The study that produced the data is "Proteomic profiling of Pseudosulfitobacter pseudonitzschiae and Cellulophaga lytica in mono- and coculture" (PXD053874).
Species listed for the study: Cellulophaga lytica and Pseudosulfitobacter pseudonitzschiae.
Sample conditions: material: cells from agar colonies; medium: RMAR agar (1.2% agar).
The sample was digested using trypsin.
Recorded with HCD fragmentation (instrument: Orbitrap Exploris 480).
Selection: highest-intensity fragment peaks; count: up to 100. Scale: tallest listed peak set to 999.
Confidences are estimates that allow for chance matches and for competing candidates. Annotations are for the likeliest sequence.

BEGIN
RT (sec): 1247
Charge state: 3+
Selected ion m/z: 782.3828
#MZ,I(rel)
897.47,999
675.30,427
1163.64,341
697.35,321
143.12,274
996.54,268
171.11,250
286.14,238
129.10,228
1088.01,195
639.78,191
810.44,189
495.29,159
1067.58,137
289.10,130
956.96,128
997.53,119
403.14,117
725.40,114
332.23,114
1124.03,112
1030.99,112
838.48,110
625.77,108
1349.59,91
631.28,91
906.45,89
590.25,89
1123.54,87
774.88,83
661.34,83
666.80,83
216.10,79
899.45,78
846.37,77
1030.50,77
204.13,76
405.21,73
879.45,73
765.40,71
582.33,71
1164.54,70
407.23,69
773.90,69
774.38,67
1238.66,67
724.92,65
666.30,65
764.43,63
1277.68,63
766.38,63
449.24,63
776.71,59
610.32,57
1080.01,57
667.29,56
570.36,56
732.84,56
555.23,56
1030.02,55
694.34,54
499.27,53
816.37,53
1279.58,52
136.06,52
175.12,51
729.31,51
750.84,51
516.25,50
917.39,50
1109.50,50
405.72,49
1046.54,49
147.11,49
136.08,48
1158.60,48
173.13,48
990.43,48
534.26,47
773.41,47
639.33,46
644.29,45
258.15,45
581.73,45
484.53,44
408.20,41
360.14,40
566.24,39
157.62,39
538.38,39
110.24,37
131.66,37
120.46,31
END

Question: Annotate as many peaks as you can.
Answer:
mz,ion
147.11,y1+
204.13,y2+
332.23,y3+
495.29,y4+
610.32,y5+
697.35,y6+
810.44,y7+
405.72,y7++
897.47,y8+
449.24,y8++
996.54,y9+
1067.58,y10+
1238.66,y12+
906.45,y17++
956.96,y18++
1030.50,y19++
1088.01,y20++
1123.54,y21++
171.11,b2+
286.14,b3+
534.26,b5+
639.78,b12++
1349.59,b13+
675.30,b13++
129.10,y1-H2O+
879.45,y8-H2O+
732.84,y14-NH3++
516.25,b5-H2O+
631.28,b12-NH3++
666.30,b13-H2O++
666.80,b13-NH3++
143.12,a2+
258.15,a3+
776.71,prec-NH3+++
136.08,imm Y
1030.99,y19++ isotope

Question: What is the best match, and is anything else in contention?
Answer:
  VADFTSKDQDGNAVSLSDYKGK	0.99

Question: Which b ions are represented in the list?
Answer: b2, b3, b5, b12 and b13.